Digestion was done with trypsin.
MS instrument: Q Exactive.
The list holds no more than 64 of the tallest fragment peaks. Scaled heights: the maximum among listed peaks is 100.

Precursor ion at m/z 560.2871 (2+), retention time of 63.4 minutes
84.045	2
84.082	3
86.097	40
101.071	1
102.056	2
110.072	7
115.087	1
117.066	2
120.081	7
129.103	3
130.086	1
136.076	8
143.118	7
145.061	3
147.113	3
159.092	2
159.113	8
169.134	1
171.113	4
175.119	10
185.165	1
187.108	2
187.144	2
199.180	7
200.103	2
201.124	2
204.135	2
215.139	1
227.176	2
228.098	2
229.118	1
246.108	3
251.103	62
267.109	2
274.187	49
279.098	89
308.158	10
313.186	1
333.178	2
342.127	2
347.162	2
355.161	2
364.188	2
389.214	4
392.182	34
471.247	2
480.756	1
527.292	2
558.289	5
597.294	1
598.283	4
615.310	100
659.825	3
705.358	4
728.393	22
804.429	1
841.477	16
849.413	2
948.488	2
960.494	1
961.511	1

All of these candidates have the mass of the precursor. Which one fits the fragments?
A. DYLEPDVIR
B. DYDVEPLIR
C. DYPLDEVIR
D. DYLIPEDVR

D; DYLIPEDVR.

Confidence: 99%
Identified fragments:
615.31 y5
279.10 b2
251.10 a2
274.19 y2
86.10 immonium L/I
392.18 b3
728.39 y6
841.48 y7
308.16 y5(2+)
175.12 y1
136.08 immonium Y
199.18 int(LI-CO)
389.21 y3
598.28 y5-NH3
342.13 int(PED)
364.19 a3
227.18 int(LI)
102.06 immonium E
84.05 immonium E-H2O
597.29 y5-H2O